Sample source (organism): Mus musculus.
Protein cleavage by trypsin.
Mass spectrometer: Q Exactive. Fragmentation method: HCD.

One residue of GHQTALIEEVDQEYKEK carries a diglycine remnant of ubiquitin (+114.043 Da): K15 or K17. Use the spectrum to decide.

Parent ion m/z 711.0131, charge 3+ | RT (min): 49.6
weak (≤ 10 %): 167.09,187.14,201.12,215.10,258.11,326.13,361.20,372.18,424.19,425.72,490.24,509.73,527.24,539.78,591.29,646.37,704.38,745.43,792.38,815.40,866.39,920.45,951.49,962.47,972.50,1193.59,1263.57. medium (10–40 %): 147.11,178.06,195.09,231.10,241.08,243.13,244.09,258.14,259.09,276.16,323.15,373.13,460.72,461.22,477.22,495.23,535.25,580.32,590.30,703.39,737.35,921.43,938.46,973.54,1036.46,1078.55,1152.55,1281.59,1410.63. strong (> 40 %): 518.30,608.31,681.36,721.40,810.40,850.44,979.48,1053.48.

The modification sits at K15, so the peptide is GHQTALIEEVDQEYK(gg)EK. Ion evidence (y1 at 147.11 and y2 at 276.16) fits K15, not K17.

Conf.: 99%
Annotation: 147.11: y1, 276.16: y2, 518.30: y3, 681.36: y4, 810.40: y5, 938.46: y6, 1053.48: y7, 527.24: y7++, 1152.55: y8, 1281.59: y9, 1410.63: y10, 195.09: b2, 323.15: b3, 424.19: b4, 495.23: b5, 608.31: b6, 721.40: b7, 361.20: b7++, 850.44: b8, 425.72: b8++, 979.48: b9, 490.24: b9++, 1078.55: b10, 539.78: b10++, 258.14: y2-H2O, 792.38: y5-H2O, 920.45: y6-H2O, 921.43: y6-NH3, 460.72: y6-H2O++, 461.22: y6-NH3++, 1036.46: y7-NH3, 1263.57: y9-H2O, 477.22: b5-H2O, 590.30: b6-H2O, 703.39: b7-H2O, 167.09: a2, 580.32: a6, 951.49: a9, 215.10: VD internal, 231.10: EE-CO internal, 241.08: EE-H2O internal, 243.13: IE internal, 244.09: DQ internal, 258.11: QE internal, 259.09: EE internal, 373.13: DQE internal, 535.25: EYK(gg) internal